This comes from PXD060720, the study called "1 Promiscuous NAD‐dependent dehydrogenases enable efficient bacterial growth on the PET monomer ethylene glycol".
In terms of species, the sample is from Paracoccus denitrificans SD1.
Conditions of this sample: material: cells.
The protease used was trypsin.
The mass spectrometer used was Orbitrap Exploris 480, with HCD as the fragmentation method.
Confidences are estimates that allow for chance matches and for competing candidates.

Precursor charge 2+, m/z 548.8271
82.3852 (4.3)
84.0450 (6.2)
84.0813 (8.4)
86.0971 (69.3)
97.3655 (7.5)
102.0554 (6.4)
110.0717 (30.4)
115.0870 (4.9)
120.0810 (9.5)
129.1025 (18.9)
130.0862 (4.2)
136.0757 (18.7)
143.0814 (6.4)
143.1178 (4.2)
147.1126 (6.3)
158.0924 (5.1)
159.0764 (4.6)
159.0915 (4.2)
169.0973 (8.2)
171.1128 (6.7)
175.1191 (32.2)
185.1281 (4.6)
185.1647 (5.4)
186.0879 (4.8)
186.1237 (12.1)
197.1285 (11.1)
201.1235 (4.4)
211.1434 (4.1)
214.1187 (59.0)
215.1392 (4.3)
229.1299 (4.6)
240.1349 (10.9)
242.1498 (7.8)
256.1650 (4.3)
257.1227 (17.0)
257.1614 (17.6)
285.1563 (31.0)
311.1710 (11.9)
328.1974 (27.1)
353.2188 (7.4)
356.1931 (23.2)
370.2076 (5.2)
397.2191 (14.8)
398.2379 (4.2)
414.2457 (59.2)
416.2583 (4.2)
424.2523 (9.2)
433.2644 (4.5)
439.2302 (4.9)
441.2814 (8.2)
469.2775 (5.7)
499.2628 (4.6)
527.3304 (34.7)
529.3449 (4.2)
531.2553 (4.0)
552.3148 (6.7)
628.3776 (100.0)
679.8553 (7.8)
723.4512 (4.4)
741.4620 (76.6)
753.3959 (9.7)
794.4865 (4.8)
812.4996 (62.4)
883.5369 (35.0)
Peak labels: 175.12 -> y1+ +R; 414.25 -> y4+ +PAA; 527.33 -> y5+ +L; 628.38 -> y6+ +T; 741.46 -> y7+ +L; 812.50 -> y8+ +A; 883.54 -> y9+ +A; 214.12 -> b3+ +GGV; 285.16 -> b4+ +A; 356.19 -> b5+ +A; 469.28 -> b6+ +L; 158.09 -> y1-NH3+; 229.13 -> y2-NH3+; 397.22 -> y4-NH3+; 723.45 -> y7-H2O+; 794.49 -> y8-H2O+; 398.24 -> y8-NH3++; 433.26 -> y9-H2O++; 552.31 -> b7-H2O+; 186.12 -> a3+; 257.16 -> a4+; 328.20 -> a5+; 441.28 -> a6+; 115.09 -> int AA-CO; 143.08 -> int AA; 143.12 -> int VA-CO; 169.10 -> int PA; 171.11 -> int VA; 185.13 -> int AL; 197.13 -> int LT-H2O; 211.14 -> int LP; 215.14 -> int LT; 240.13 -> int PAA; 242.15 -> int VAA; 256.17 -> int AAL; 353.22 -> int LPAA; 86.10 -> imm L/I
Assignment: GGVAALTLPAAR
Posterior probability: 99%
Other contenders: -
Precursor error: -0.4 ppm
Matched intensity: 78%
Bond coverage: 7 of 11
Protein: Short-chain dehydrogenase/reductase SDR (Pden_2908, A1B648)
Species: Paracoccus denitrificans
Residues the ladder does not order: G1-V3, P9-A11